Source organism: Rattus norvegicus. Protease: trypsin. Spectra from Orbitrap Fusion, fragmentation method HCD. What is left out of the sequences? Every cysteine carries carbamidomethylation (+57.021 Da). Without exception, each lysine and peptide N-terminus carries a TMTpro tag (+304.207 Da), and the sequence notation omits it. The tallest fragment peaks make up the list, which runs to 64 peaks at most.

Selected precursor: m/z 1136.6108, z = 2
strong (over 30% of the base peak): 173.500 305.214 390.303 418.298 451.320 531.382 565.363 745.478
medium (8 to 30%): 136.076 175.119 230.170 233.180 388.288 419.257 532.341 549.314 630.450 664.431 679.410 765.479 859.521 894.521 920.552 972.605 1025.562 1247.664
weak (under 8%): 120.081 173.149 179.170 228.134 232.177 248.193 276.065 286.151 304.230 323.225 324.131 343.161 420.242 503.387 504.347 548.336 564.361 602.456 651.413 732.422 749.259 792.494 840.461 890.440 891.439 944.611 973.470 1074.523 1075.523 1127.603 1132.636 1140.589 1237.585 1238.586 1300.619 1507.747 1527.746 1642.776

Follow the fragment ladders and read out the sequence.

With a charge of 2+, the precursor at m/z 1136.6108 amounts to 2271.207 Da as a neutral molecule.

From the C-terminus, the y series, with water plus one proton (19.018) as its origin:
y1 451.320: +432.302 = K(+304.21)
y2 565.363: +114.043 = N
y3 664.431: +99.068 = V
y4 765.479: +101.048 = T
y5 894.521: +129.042 = E
y6 1025.562: +131.041 = M
y7 1140.589: +115.027 = D
y8 1300.619: +160.030 = C(+57.02)
y10 1527.746: +227.127 = a gap (could be A + R, or L/I + N, or Q + V, in either order)
y11 1642.776: +115.030 = D
Remaining mass between the last y ion and MH+: 629.44 = a stretch of undetermined residues

From the N-terminus, the b series, with one proton (1.007) as its origin:
b1 418.298: +417.291 = L/I with the terminal +304.21
b2 531.382: +113.084 = L/I
b3 630.450: +99.068 = V
b4 745.478: +115.028 = D
b5 859.521: +114.043 = N
b6 972.605: +113.084 = L/I
b7 1132.636: +160.031 = C(+57.02)
b8 1247.664: +115.028 = D
b10 1507.747: +260.083 = a gap (could be E + M, in either order)

For the matched peptide, ILVDNLCDMETVNK, the calculated mass is 2271.210 Da. Note that the steps do not separate L from I.

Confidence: near certain, 99%
Peak assignments: 228.134 = internal NL, 276.065 = internal CD, 305.214 = tag ion, 343.161 = internal DNL, 390.303 = a1, 418.298 = b1, 451.320 = y1, 503.387 = a2, 531.382 = b2, 548.336 = y2-NH3, 565.363 = y2, 602.456 = a3, 630.450 = b3, 664.431 = y3, 745.478 = b4, 765.479 = y4, 859.521 = b5, 894.521 = y5, 944.611 = a6, 972.605 = b6, 1025.562 = y6, 1127.603 = precursor-H2O(2+), 1132.636 = b7, 1140.589 = y7, 1247.664 = b8, 1300.619 = y8, 1507.747 = b10, 1527.746 = y10, 1642.776 = y11